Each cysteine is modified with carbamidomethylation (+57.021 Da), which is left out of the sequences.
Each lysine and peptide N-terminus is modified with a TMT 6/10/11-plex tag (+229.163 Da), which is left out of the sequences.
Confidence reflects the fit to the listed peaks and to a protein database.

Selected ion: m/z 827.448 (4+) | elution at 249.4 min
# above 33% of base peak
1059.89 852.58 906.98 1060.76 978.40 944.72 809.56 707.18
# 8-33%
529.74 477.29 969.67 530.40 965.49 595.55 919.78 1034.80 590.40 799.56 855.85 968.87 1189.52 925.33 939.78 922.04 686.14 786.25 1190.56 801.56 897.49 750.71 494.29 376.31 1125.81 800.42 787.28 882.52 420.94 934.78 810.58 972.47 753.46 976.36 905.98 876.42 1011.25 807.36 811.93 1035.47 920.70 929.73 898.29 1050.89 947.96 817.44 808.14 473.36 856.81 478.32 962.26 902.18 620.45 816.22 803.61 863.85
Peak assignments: 376.31 (y1+) | 477.29 (y2+) | 590.40 (y3+) | 753.46 (y4+) | 882.52 (y5+) | 929.73 (y11++) | 1011.25 (y12++) | 1059.89 (y13++) | 420.94 (b5++) | 494.29 (b6++) | 529.74 (b7++) | 1189.52 (b8+) | 595.55 (b8++) | 919.78 (b13++) | 968.87 (b14++) | 1034.80 (b15++) | 809.56 (b16+++) | 852.58 (b17+++) | 707.18 (y13+++ or b4-H2O+) | 478.32 (y2+ isotope) | 1190.56 (b8+ isotope)
Putative IDs:
- HNIMDFAMPYFIQVMKEYLTK (99%)
Molecular formula: C146[13C]12H243N30[15N]3O37S3
Calculated monoisotopic mass: 3305.7623 Da
Intensity explained: 44%
Cleavages seen: 14 of 20
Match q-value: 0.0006
Source protein: Clathrin heavy chain 1 (Cltc, P11442)
Protein's organism: Rattus norvegicus
Residues whose order the peaks leave open: H1-D5, F11-Q13

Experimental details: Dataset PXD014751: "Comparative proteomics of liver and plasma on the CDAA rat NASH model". The sample was obtained from Rattus norvegicus. Liver homogenised, or plasma depleted of six abundant proteins; SDS denaturation, TCEP/iodoacetamide, acetone precipitation, trypsin/LysC digest, TMT labelling, high-pH reversed-phase fractionation into 8 fractions; nanoLC C18 75 cm, Orbitrap Fusion Lumos SPS-MS3. Conditions of this sample: strain: Han Wistar (RjHan:WI); time: 12 weeks on diet; diet: CDAA and CSAA animals mixed in one TMT plex. The digest was prepared with trypsin. Fragmentation: CID; instrument: Orbitrap Fusion Lumos. Fragment m/z values are accurate only to about 0.5.